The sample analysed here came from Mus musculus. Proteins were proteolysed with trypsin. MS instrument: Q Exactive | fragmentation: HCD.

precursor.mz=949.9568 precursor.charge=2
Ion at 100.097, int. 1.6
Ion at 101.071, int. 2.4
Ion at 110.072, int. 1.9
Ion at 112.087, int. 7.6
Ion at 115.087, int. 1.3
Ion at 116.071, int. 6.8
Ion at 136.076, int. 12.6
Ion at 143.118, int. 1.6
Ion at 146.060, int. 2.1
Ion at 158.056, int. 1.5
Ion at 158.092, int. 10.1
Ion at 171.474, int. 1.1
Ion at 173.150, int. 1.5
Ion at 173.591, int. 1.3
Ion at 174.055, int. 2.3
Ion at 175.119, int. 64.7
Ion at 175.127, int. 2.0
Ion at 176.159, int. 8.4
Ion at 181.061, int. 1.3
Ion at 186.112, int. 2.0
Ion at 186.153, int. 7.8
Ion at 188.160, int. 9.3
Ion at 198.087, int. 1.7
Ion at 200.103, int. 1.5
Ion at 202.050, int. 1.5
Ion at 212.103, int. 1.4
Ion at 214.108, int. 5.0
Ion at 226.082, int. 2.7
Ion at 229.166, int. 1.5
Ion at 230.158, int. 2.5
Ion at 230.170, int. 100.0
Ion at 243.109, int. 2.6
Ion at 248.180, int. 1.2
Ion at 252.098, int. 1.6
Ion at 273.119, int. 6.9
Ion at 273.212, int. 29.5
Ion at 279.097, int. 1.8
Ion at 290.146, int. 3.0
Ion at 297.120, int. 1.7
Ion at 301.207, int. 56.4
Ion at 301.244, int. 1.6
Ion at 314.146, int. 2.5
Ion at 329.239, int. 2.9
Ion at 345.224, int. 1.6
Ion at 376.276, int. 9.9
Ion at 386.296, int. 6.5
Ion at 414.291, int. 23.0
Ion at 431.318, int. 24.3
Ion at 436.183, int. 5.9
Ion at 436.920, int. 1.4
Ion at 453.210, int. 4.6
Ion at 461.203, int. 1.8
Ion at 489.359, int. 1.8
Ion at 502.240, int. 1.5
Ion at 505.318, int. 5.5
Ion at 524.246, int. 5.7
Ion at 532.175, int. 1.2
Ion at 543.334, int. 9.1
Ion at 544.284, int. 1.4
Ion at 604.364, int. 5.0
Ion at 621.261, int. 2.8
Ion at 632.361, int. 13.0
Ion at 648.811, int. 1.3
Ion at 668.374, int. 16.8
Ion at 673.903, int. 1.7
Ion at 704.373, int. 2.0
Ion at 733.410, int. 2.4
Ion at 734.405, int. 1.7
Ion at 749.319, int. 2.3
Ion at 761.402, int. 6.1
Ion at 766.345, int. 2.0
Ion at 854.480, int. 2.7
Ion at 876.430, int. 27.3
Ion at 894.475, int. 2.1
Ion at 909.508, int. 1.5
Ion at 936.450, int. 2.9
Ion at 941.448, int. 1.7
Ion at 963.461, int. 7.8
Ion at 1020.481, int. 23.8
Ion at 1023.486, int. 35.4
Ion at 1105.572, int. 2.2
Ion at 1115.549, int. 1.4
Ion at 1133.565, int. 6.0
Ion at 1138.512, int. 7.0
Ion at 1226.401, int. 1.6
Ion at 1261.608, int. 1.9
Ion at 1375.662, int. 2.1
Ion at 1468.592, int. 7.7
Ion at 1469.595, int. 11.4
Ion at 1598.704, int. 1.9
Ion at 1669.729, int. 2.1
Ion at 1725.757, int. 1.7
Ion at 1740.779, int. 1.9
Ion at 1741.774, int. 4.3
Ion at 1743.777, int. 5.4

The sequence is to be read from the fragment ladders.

A neutral mass of 1897.899 Da follows from the precursor at m/z 949.9568 with charge 2+.

The y-ion series, read from the C-terminus, with a start of 19.018 (water plus a proton):
y1 175.119: +156.101 = R
y2 290.146: +115.027 = D
y3 453.210: +163.064 = Y
y4 524.246: +71.036 = A
y6 766.345: +242.099 = tentatively N + Q, order unknown
y8 936.450: +170.105 = tentatively A + V, or G + L/I, order unknown
y9 1023.486: +87.036 = S
y10 1138.512: +115.026 = D
y? 1598.704: +460.192 = a gap of unknown composition
The last y ion falls 300.20 short of MH+, which corresponds to A with the terminal +229.16

Starting from a proton (1.007), the b series reads from the N-terminus:
b1 301.207: +300.200 = A with the terminal +229.16
b2 414.291: +113.084 = L/I
b? 632.361: +218.070 = tentatively A + M(+15.99), or M + S, order unknown
b? 761.402: +129.041 = E
b? 876.430: +115.028 = D
b? 963.461: +87.031 = S
b? 1020.481: +57.020 = G
b? 1133.565: +113.084 = L/I
b? 1375.662: +242.097 = tentatively N + Q, order unknown

Putting the steps together: [TMT6plex]-AL[218.070 Da]EDSGL[242.097 Da]AYDR. This is not a full sequence. Each L may be isoleucine.

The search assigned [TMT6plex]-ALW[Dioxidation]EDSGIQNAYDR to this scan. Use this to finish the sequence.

Gap 218.070 -> W[Dioxidation] (218.069)
Gap 242.097 -> QN (242.102)
Peptide mass: 1897.901 Da (calculated).

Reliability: probable, 90%
Fragment ions:
  230.170 cleaved tag
  175.119 y1
  301.207 b1
  1023.486 y9
  273.212 a1
  876.430 b5
  1020.481 b7
  414.291 b2
  632.361 b3
  136.076 Imm-Y
  1469.595 y12-NH3 M+1
  158.092 y1-NH3
  963.461 b6
  1468.592 y12-NH3
  112.087 Imm-R-NH3
  1138.512 y10
  273.119 y2-NH3
  386.296 a2
  761.402 b4
  1133.565 b8
  436.183 y3-NH3
  524.246 y4
  604.364 a3
  453.210 y3
  290.146 y2
  936.450 y8
  621.261 y5-NH3
  243.109 internal-QN
  314.146 internal-QNA
  101.071 Imm-Q
  733.410 a4
  749.319 y6-NH3
  1105.572 a8
  1375.662 b10
  766.345 y6
  1598.704 y13
  279.097 internal-YD
  461.203 internal-LW[Dioxidation]E
  941.448 prec-NH3^2+
  1115.549 b8-H2O